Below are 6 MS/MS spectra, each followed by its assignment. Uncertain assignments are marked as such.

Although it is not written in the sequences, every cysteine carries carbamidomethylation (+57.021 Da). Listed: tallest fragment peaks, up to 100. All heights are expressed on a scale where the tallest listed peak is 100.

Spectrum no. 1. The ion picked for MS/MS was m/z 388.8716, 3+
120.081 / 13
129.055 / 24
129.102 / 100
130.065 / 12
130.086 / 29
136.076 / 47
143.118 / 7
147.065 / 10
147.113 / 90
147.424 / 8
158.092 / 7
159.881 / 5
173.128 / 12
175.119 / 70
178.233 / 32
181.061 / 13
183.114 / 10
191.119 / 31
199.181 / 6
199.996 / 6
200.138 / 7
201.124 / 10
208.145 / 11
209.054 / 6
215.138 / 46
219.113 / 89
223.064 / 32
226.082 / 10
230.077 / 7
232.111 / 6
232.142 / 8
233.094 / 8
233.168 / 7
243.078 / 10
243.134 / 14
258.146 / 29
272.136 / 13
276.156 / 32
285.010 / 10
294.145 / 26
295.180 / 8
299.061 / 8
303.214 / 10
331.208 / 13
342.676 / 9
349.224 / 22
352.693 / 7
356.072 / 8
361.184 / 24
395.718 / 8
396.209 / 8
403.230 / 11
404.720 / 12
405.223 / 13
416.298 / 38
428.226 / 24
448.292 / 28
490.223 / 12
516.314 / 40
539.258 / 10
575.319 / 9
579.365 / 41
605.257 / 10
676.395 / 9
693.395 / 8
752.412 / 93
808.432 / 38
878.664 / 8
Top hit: ENLDNYLKR, probability 0.95
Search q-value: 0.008 | Source protein: Polypeptide N-acetylgalactosaminyltransferase (LOC113497274, A0A7E5VWR5) | Precursor neutral mass: 1163.593 Da
Peak labels: 175.12 = y1; 136.08 = imm(Y); 579.37 = y4; 808.43 = y6; 416.30 = y3; 404.72 = y6 2+; 226.08 = b2-H2O; 303.21 = y2; 396.21 = y6-NH3 2+; 395.72 = y6-H2O 2+; 158.09 = y1-NH3; 200.14 = y3-NH3 2+

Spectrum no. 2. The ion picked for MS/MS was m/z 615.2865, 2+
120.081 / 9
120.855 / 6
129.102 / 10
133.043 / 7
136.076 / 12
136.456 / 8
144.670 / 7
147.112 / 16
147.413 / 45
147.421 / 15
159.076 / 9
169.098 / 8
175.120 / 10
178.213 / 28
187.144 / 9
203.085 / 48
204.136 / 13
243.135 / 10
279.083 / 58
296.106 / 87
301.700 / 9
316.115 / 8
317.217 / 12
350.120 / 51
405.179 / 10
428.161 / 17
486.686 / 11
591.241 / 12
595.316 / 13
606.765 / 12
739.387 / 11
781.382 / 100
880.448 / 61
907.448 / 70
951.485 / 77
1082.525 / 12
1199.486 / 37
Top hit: M(+15.99)MAVGEVSSFR, probability 0.90; MM(+15.99)AVGEVSSFR, probability 0.05
Localization is not certain.
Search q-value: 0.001 | Source protein: AH receptor-interacting protein (LOC113501883, A0A7E5WE95) | Precursor neutral mass: 1228.558 Da
Peak labels (best match): 781.38 = y7; 951.49 = y9; 880.45 = y8; 279.08 = b2; 350.12 = b3; 203.09 = int. MA; 595.32 = y5; 1082.53 = y10; 606.77 = parent-NH3 2+; 175.12 = y1; 120.08 = imm(F)

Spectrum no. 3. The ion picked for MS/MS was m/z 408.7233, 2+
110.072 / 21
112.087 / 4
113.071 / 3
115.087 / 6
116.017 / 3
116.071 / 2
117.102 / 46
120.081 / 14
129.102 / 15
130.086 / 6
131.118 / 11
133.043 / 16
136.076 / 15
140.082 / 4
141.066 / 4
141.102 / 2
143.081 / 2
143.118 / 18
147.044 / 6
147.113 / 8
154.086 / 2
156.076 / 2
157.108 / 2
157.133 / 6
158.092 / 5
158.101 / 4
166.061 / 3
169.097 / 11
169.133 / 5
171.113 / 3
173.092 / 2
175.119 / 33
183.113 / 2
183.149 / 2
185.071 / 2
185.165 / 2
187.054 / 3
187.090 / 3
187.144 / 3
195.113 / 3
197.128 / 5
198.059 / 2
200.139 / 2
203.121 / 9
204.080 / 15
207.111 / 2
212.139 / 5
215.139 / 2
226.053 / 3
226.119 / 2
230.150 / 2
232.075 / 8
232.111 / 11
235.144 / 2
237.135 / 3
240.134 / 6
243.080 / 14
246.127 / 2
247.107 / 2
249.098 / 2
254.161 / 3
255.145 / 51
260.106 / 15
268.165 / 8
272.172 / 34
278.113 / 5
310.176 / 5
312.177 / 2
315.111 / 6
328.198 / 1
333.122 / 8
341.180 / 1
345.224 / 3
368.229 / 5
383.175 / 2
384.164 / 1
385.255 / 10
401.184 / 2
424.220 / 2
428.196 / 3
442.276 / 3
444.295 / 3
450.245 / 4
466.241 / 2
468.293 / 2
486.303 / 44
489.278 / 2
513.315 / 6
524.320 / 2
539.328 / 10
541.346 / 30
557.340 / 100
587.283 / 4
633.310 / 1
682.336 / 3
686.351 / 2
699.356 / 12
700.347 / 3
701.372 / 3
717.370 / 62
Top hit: VCATLPR, probability 0.95
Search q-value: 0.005 | Precursor neutral mass: 815.432 Da
Peak labels: 557.34 = y5; 717.37 = y6; 255.15 = y2-NH3; 486.30 = y4; 272.17 = y2; 175.12 = y1; 133.04 = imm(C(cam)); 204.08 = int. CA-CO; 260.11 = b2; 699.36 = y6-H2O; 232.11 = a2; 385.26 = y3; 539.33 = y5-H2O; 333.12 = int. CAT; 232.08 = int. CA; 315.11 = int. CAT-H2O; 197.13 = int. TL-H2O; 368.23 = y3-NH3; 158.09 = y1-NH3; 112.09 = imm(R-NH3); 187.14 = int. TL-CO; 254.16 = y2-H2O; 700.35 = y6-NH3; 157.11 = y1-H2O; 468.29 = y4-H2O; 173.09 = int. AT; 215.14 = int. TL; 235.14 = y4-NH3 2+

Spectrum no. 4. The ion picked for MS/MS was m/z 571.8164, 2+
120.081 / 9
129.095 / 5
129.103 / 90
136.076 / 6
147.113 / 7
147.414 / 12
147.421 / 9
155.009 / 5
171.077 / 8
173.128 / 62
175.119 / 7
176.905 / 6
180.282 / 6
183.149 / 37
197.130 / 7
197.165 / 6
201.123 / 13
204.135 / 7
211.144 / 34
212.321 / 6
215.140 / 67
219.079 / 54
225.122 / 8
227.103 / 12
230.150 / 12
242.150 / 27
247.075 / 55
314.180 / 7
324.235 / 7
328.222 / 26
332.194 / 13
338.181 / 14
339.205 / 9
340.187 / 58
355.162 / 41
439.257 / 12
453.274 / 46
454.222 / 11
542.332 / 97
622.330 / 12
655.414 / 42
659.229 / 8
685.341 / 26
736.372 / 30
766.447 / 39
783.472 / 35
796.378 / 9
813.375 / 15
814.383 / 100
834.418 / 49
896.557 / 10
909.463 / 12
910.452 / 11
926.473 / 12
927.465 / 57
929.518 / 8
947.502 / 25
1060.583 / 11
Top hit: DMIQLPIQGK, probability 0.98
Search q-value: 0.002 | Source protein: Ferrochelatase (LOC113508950, A0A7E5X5E8) | Precursor neutral mass: 1141.618 Da
Peak labels: 542.33 = y5; 129.10 = y1-H2O; 247.08 = b2; 219.08 = a2; 655.41 = y6; 766.45 = y7-NH3; 783.47 = y7; 332.19 = y3; 896.56 = y8; 339.21 = int. QLP; 147.11 = y1; 204.14 = y2; 314.18 = y3-H2O

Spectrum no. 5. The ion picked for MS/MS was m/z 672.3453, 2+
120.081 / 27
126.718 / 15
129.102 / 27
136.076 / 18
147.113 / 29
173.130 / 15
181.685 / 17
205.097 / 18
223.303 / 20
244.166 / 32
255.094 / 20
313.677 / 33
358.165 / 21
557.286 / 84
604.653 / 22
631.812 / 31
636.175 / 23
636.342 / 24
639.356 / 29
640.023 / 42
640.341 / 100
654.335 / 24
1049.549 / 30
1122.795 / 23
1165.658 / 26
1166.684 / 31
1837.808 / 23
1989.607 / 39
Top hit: unassigned
Precursor neutral mass: 1342.676 Da

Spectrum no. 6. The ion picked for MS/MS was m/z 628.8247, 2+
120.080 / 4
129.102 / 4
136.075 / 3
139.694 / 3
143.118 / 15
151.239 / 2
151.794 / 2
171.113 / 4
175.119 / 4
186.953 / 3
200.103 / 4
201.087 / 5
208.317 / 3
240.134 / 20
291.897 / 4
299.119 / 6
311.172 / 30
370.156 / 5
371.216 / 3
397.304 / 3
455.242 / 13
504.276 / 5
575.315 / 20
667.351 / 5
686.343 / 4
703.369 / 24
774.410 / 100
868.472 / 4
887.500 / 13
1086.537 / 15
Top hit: unidentified
Precursor neutral mass: 1255.635 Da

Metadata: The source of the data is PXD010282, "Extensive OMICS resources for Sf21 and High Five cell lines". Species in the dataset: Spodoptera frugiperda and Trichoplusia ni. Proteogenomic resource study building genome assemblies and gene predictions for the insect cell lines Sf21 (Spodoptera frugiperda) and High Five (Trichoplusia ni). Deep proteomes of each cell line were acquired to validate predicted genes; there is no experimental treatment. Cleavage enzyme: trypsin. Fragments with a clear isotope pattern were recalculated as singly charged ions.